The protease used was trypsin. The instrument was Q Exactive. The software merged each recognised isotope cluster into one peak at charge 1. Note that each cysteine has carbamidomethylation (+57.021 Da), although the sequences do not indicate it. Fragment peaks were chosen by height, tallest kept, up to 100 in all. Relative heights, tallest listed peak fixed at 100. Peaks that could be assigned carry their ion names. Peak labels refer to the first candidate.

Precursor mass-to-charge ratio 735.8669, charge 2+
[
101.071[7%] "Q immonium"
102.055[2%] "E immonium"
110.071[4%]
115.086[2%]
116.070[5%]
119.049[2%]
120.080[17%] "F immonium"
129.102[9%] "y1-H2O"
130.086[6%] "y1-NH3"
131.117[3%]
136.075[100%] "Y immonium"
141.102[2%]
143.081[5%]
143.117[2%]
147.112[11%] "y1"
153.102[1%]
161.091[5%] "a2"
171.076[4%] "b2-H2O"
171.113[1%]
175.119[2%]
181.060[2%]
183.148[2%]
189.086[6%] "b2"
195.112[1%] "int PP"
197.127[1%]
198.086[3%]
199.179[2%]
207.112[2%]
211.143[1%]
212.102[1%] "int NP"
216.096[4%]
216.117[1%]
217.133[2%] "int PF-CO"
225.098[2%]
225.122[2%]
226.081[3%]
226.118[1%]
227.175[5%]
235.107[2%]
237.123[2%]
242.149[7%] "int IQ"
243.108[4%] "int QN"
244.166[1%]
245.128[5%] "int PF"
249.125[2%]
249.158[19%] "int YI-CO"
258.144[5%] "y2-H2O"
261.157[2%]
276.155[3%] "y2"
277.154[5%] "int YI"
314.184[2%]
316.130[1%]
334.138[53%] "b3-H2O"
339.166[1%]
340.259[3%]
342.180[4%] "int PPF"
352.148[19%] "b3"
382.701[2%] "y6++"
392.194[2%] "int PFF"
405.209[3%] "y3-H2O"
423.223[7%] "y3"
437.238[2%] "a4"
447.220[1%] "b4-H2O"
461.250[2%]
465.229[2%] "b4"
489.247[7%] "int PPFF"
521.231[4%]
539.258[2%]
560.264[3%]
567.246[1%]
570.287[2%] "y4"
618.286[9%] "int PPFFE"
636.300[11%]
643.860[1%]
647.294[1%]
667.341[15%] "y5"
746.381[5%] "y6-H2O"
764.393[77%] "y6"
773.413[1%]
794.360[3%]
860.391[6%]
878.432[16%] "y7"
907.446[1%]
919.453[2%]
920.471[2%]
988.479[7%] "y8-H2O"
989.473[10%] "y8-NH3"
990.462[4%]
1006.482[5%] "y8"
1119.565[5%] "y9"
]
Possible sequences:
- STYIQNPPFFEK | 99%
Modified residues: none
Molecular formula: C70H99N15O20
Precursor error: +0.1 ppm
Explained intensity: 80%
Bonds covered: 10 of 11